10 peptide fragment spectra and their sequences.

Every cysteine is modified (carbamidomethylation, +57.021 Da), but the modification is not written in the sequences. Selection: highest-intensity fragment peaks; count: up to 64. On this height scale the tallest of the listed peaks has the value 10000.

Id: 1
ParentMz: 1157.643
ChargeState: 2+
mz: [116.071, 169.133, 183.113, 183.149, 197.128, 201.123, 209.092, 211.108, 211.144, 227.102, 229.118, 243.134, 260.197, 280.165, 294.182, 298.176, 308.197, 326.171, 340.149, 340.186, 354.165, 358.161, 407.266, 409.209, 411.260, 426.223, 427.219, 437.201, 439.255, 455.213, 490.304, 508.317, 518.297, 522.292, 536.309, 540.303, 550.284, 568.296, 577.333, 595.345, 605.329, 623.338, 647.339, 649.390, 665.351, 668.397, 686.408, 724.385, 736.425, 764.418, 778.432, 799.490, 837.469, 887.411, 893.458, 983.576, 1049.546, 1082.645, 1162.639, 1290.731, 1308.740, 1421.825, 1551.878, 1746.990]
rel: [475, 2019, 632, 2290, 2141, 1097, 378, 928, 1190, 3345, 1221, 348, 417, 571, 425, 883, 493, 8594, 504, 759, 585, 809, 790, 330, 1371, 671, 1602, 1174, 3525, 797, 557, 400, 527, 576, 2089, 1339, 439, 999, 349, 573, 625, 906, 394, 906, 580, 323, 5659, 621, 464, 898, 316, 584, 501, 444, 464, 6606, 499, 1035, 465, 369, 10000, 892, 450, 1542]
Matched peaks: 260.197 y2 +IK | 686.408 y6 | 799.490 y7 +L | 983.576 y9 +PS | 1082.645 y10 +V | 1308.740 y12 +PE | 1421.825 y13 +I | 1746.990 y16 +PVE | 229.118 b2 +EV | 358.161 b3 +E | 455.213 b4 +P | 568.296 b5 +L | 665.351 b6 +P | 764.418 b7 +V | 893.458 b8 +E | 668.397 y6-18 | 1290.731 y12-18 | 211.108 b2-18 | 340.149 b3-18 | 437.201 b4-18 | 550.284 b5-18 | 647.339 b6-18 | 201.123 a2 | 427.219 a4 | 540.303 a5 | 736.425 a7 | 169.133 int PV-28 | 183.149 int PL-28 | 197.128 int PV | 209.092 int EP-18 | 211.144 int PL | 227.102 int EP | 243.134 int EI | 280.165 int PSL-18 | 298.176 int PSL | 308.197 int PLP | 326.171 int VEP | 340.186 int EPL | 407.266 int PLPV | 411.260 int LPSL | 439.255 int VEPL | 536.309 int PLPVE | 595.345 int PSLPSL | 623.338 int PEVPSL | 649.390 int PLPVEI
First choice: EVEPLPVEIPEVPSLPSLEIK
Probability: 0.99
Protein match: Muscle-specific protein 300 kDa isoform X1 (LOC118265080, A0A9R0F4L3)

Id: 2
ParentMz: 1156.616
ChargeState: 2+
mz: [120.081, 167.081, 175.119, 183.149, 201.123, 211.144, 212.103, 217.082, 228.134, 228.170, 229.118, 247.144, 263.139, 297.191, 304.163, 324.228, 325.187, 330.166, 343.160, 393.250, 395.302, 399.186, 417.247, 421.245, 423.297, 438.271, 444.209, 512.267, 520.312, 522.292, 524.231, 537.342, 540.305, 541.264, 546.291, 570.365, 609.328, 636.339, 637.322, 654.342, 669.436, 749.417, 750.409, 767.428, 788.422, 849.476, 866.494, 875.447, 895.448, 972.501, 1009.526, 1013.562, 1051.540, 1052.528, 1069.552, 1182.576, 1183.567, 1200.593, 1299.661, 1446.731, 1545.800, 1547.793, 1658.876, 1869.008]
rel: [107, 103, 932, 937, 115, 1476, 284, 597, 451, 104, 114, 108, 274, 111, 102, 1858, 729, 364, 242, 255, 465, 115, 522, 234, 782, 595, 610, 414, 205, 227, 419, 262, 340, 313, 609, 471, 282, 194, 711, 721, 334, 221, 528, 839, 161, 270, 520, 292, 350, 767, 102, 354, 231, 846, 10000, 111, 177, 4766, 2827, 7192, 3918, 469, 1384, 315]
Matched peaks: 175.119 y1 +R | 304.163 y2 +E | 417.247 y3 +L | 546.291 y4 +E | 788.422 y6 +IE | 875.447 y7 +S | 972.501 y8 +P | 1069.552 y9 +P | 1200.593 y10 +M | 1299.661 y11 +V | 1446.731 y12 +F | 1545.800 y13 +V | 1658.876 y14 +L | 1869.008 y16 +PL | 217.082 b2 +TD | 330.166 b3 +L | 444.209 b4 +N | 541.264 b5 +P | 654.342 b6 +L | 767.428 b7 +L | 866.494 b8 +V | 1013.562 b9 +F | 1051.540 y9-18 | 1052.528 y9-17 | 1182.576 y10-18 | 1183.567 y10-17 | 524.231 b5-17 | 636.339 b6-18 | 637.322 b6-17 | 749.417 b7-18 | 750.409 b7-17 | 849.476 b8-17 | 183.149 int PL-28 | 201.123 int SI | 211.144 int PL | 212.103 int NP | 228.134 int LN | 229.118 int DL | 247.144 int VF | 324.228 int PLL | 325.187 int LNP | 343.160 int DLN | 423.297 int PLLV | 438.271 int LNPL | 570.365 int PLLVF | 669.436 int PLLVFV | 120.081 imm(F)
First choice: TDLNPLLVFVMPPSIEELER
Probability: 0.99

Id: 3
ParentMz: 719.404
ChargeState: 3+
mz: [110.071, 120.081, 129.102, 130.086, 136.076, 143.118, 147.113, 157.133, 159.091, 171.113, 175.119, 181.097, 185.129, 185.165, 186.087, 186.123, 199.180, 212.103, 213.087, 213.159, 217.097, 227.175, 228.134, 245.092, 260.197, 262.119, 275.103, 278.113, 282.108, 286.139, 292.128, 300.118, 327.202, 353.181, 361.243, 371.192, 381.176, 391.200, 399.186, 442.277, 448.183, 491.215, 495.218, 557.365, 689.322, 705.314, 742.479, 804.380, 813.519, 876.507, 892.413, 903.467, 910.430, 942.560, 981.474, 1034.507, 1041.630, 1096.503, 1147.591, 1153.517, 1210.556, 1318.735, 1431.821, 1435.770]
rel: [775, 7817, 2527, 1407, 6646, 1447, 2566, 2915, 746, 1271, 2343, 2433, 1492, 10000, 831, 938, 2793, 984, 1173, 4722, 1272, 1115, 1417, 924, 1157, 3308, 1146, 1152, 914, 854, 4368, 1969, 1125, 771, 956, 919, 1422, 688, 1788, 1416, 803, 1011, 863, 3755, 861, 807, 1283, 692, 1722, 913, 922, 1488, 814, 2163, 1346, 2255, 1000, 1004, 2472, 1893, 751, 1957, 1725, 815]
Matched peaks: 147.113 y1 +K | 260.197 y2 +L | 361.243 y3 +T | 557.365 y5 +PV | 742.479 y7 +GK | 813.519 y8 +A | 942.560 y9 +E | 1041.630 y10 +V | 1318.735 y12 +YN | 1431.821 y13 +I | 213.159 b2 +VI | 327.202 b3 +N | 129.102 y1-18 | 130.086 y1-17 | 185.165 a2 | 282.108 int PDS-18 | 300.118 int PDS | 391.200 int IYN | 399.186 int PDSV | 136.076 imm(Y)
First choice: VINPDSVIYNVEAGKPVTLK
Probability: 0.99

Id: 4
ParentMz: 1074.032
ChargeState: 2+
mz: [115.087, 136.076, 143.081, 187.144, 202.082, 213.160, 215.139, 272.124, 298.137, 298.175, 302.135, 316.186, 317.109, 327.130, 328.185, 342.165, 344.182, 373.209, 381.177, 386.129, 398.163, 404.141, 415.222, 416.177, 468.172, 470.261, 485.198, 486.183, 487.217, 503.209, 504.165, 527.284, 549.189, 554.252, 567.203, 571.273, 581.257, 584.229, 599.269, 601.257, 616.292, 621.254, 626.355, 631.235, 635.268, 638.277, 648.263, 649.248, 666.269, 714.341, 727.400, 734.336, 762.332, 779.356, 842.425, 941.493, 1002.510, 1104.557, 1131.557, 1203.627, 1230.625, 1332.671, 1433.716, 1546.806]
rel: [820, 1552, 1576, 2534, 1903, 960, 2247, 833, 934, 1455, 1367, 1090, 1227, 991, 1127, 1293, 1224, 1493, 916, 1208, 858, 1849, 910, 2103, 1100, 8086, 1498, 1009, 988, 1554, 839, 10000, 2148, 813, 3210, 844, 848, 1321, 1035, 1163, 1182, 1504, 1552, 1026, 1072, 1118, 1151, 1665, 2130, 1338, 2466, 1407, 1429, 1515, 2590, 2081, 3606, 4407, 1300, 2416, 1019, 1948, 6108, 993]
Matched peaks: 373.209 y3 +PEK | 470.261 y4 +P | 527.284 y5 +G | 626.355 y6 +V | 727.400 y7 +T | 842.425 y8 +D | 941.493 y9 +V | 1104.557 y10 +Y | 1203.627 y11 +V | 1332.671 y12 +E | 1433.716 y13 +T | 1546.806 y14 +I | 143.081 b2 +AA | 272.124 b3 +E | 416.177 b5 +SG | 487.217 b6 +A | 601.257 b7 +N | 714.341 b8 +I | 398.163 b5-18 | 584.229 b7-17 | 115.087 a2 | 187.144 int IT-28 | 215.139 int IT | 344.182 int ITE | 381.177 int GPPE | 415.222 int VDTV | 136.076 imm(Y)
First choice: AAESGANITEVYVDTVGPPEK
Probability: 0.99

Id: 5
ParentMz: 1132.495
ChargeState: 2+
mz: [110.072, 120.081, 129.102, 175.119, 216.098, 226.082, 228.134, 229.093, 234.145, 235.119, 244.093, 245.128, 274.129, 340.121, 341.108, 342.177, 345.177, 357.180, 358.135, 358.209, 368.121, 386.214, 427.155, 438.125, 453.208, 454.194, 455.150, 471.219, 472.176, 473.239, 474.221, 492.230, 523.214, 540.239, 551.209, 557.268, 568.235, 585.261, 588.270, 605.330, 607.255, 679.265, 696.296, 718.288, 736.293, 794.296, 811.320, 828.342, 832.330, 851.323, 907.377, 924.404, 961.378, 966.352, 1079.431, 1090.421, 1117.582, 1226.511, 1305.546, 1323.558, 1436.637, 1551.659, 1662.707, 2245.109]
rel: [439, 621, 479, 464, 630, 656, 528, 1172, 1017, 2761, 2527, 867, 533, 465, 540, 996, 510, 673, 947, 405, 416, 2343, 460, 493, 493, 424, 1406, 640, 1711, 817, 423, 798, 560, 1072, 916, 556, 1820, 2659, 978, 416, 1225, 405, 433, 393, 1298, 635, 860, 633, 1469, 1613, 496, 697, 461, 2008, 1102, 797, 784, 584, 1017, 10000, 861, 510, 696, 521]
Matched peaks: 234.145 y2 +SK | 492.230 y4 +EE | 607.255 y5 +D | 736.293 y6 +E | 851.323 y7 +D | 966.352 y8 +D | 1079.431 y9 +I | 1226.511 y10 +F | 1323.558 y11 +P | 1436.637 y12 +I | 1551.659 y13 +D | 244.093 b2 +NE | 358.135 b3 +N | 472.176 b4 +N | 585.261 b5 +L | 828.342 b7 +QD | 129.102 y1-18 | 345.177 y3-18 | 474.221 y4-18 | 718.288 y6-18 | 1305.546 y11-18 | 1662.707 y14-17 | 226.082 b2-18 | 340.121 b3-18 | 341.108 b3-17 | 455.150 b4-17 | 568.235 b5-17 | 696.296 b6-17 | 811.320 b7-17 | 924.404 b8-17 | 216.098 a2 | 557.268 a5 | 228.134 int NL | 229.093 int NN | 245.128 int PF | 342.177 int NNL | 358.209 int IPF | 471.219 int ENNL | 473.239 int DIPF | 120.081 imm(F)
First choice: NENNLQDIPFIDDEDEESK
Probability: 0.99

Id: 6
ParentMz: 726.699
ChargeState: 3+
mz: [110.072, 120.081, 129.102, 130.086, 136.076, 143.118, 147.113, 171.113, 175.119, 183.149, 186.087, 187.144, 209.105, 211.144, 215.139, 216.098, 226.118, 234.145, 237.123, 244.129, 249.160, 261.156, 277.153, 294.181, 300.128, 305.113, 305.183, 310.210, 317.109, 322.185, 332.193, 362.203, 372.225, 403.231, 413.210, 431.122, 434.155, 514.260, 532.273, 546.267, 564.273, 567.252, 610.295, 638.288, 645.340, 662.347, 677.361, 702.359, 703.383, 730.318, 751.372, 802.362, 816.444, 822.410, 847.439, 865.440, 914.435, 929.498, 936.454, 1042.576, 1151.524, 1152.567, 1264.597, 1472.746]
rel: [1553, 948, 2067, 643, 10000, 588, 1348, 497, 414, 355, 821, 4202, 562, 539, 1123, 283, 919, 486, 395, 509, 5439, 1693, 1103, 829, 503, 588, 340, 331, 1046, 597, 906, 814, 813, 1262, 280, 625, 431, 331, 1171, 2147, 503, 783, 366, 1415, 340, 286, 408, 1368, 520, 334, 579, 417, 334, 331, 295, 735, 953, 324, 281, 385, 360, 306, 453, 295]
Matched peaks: 147.113 y1 +K | 261.156 y2 +N | 332.193 y3 +A | 403.231 y4 +A | 532.273 y5 +E | 865.440 y8 +YGI | 1472.746 y14 | 277.153 b2 +LY | 914.435 b8 | 514.260 b9^2 +I | 129.102 y1-18 | 130.086 y1-17 | 244.129 y2-17 | 249.160 a2 | 143.118 int GI-28 | 171.113 int GI | 186.087 int AN | 209.105 int HA | 216.098 int NT | 317.109 int SND | 322.185 int IHA | 110.072 imm(H) | 136.076 imm(Y)
First choice: LYSNDIHAIANTYGIEAANK
Probability: 0.99

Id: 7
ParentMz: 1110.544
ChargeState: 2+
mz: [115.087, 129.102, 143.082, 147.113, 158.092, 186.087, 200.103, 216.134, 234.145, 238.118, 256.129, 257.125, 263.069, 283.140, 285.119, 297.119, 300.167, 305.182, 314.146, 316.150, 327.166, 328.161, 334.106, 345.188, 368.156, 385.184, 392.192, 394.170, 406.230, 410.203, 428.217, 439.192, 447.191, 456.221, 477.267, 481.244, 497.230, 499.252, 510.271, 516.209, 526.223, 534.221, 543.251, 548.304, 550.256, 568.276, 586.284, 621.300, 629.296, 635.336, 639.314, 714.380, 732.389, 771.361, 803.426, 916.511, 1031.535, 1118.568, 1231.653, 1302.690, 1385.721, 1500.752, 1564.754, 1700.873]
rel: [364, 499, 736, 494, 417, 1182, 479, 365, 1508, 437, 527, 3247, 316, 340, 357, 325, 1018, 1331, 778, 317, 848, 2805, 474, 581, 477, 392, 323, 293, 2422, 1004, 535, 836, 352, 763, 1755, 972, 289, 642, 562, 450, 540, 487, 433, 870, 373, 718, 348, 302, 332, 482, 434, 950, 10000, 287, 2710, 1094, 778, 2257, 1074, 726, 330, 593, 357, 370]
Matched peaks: 147.113 y1 +K | 234.145 y2 +S | 305.182 y3 +A | 406.230 y4 +T | 477.267 y5 +A | 548.304 y6 +A | 635.336 y7 +S | 732.389 y8 +P | 803.426 y9 +A | 916.511 y10 +L | 1031.535 y11 +D | 1118.568 y12 +S | 1231.653 y13 +L | 1302.690 y14 +A | 1564.754 y16 +DM(ox) | 143.082 b2 +AA | 257.125 b3 +N | 328.161 b4 +A | 456.221 b5 +Q | 543.251 b6 +S | 771.361 b8 +LD | 129.102 y1-18 | 216.134 y2-18 | 714.380 y8-18 | 1385.721 y15-64 | 1500.752 y16-64 | 1700.873 y18-64 | 439.192 b5-17 | 526.223 b6-17 | 639.314 b7-17 | 115.087 a2 | 300.167 a4 | 158.092 int AN-28 | 186.087 int AN | 200.103 int AQ | 238.118 int APS-18 | 256.129 int APS | 263.069 int DM(ox) | 314.146 int NAQ | 316.150 int SLD | 327.166 int APSA | 334.106 int DM(ox)A | 385.184 int ANAQ | 428.217 int PSAAT | 447.191 int LDM(ox)A | 499.252 int PSAATA
First choice: AANAQSLDM(ox)ALSDLAPSAATASK
Probability: 0.99

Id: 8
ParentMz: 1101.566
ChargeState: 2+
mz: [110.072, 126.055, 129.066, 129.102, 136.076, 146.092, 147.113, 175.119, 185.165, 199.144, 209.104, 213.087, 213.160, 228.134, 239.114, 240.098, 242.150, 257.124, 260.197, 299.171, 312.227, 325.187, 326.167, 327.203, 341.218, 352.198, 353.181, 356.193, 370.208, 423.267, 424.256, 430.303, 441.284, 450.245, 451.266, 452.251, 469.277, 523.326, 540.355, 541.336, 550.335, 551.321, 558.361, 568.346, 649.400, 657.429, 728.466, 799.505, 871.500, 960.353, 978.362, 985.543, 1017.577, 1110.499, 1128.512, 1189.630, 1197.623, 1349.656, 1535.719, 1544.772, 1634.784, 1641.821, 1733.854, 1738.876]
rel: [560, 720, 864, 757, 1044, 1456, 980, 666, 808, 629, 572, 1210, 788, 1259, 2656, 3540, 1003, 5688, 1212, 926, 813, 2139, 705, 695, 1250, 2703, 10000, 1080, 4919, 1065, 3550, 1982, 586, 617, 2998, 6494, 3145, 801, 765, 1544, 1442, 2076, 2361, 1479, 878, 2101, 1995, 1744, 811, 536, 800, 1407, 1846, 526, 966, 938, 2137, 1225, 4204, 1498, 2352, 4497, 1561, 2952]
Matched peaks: 147.113 y1 +K | 260.197 y2 +L | 430.303 y4 +GL | 558.361 y5 +Q | 657.429 y6 +V | 728.466 y7 +A | 799.505 y8 +A | 1017.577 y10 +SM | 1189.630 y12 +GD | 1349.656 y13 +C | 1535.719 y15 +GE | 1634.784 y16 +V | 1733.854 y17 +V | 257.124 b2 +QQ | 370.208 b3 +L | 469.277 b4 +V | 568.346 b5 +V | 129.102 y1-18 | 541.336 y5-17 | 239.114 b2-18 | 240.098 b2-17 | 352.198 b3-18 | 353.181 b3-17 | 451.266 b4-18 | 452.251 b4-17 | 550.335 b5-18 | 551.321 b5-17 | 649.400 b6-18 | 441.284 a4 | 185.165 int LV-28 | 199.144 int VV | 213.160 int LV | 228.134 int VQ | 242.150 int QL | 299.171 int AVQ | 312.227 int LVV | 341.218 int QLV | 356.193 int AVQG
First choice: QQLVVVGECGDSMAAVQGLLK
Probability: 0.99

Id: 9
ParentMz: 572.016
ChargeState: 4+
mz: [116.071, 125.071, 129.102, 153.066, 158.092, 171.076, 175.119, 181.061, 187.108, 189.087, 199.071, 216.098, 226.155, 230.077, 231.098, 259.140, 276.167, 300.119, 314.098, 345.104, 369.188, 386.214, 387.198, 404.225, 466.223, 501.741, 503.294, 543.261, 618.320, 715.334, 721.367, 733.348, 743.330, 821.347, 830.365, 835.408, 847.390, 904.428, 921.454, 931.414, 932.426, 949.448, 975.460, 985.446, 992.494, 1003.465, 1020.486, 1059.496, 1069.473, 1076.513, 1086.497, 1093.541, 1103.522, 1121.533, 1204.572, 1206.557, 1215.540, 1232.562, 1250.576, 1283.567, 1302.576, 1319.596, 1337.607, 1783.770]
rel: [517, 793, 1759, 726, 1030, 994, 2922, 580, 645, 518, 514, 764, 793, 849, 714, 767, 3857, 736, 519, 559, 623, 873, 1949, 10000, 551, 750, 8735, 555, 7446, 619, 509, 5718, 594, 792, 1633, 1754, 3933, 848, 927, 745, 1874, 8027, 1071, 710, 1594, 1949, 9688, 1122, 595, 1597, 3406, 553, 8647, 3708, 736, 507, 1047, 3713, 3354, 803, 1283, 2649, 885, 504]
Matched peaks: 175.119 y1 +R | 276.167 y2 +T | 404.225 y3 +Q | 503.294 y4 +V | 618.320 y5 +D | 733.348 y6 +D | 847.390 y7 +N | 226.155 b2 +KP | 721.367 b6 | 835.408 b7 +N | 949.448 b8 +N | 1020.486 b9 +A | 1121.533 b10 +T | 1250.576 b11 +E | 1337.607 b12 +S | 158.092 y1-17 | 259.140 y2-17 | 386.214 y3-18 | 387.198 y3-17 | 715.334 y6-18 | 830.365 y7-17 | 931.414 y8-17 | 932.426 b8-17 | 1003.465 b9-17 | 501.741 b9-18^2 | 1103.522 b10-18 | 1232.562 b11-18 | 1319.596 b12-18 | 921.454 a8 | 992.494 a9 | 1093.541 a10 | 171.076 int ST-18 | 189.087 int ST | 216.098 int TN | 230.077 int ND | 231.098 int TE | 345.104 int NDD
First choice: KPQEHTNNATESTNDDVQTR
Probability: 0.99
Protein match: Protein phosphatase 1 regulatory subunit 12B isoform X1 (LOC118266750, A0A9R0D0Q1)

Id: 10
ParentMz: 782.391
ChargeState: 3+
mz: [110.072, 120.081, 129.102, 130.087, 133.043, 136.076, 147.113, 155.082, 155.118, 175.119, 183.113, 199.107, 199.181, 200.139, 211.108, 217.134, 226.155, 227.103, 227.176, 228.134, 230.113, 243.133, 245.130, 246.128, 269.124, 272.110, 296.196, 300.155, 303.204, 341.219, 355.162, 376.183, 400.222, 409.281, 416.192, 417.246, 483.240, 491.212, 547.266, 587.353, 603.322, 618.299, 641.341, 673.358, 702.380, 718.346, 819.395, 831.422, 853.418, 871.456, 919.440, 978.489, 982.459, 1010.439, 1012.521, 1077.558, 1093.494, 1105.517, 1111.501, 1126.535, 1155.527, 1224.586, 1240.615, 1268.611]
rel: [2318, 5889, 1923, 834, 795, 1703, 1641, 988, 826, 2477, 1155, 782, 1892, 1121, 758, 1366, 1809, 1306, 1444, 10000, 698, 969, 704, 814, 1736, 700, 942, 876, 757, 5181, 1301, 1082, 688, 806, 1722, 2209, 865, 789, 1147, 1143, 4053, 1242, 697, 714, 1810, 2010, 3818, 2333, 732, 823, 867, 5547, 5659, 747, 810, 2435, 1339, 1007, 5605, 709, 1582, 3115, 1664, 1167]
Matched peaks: 147.113 y1 +K | 303.204 y3 +GV | 417.246 y4 +N | 587.353 y6 +AV | 702.380 y7 +D | 831.422 y8 +E | 978.489 y9 +F | 1077.558 y10 +V | 245.130 b2 +FP | 416.192 b4 +GN | 641.341 b6 +PK | 1155.527 b10 | 1268.611 b11 +L | 129.102 y1-18 | 130.087 y1-17 | 400.222 y4-17 | 217.134 a2 | 1240.615 a11 | 269.124 int PGN | 355.162 int PEQ | 491.212 int VFED | 120.081 imm(F) | 133.043 imm(C(cam))
First choice: FPGNPKPEQCLVFEDAVNGVK
Probability: 0.99
Protein match: pseudouridine 5'-phosphatase (LOC118277999, A0A2H1WMW9)

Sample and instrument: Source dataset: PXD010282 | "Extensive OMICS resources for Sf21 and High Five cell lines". The study's record names Spodoptera frugiperda and Trichoplusia ni. Digestion protease: trypsin. Fragments with a clear isotope pattern were recalculated as singly charged ions.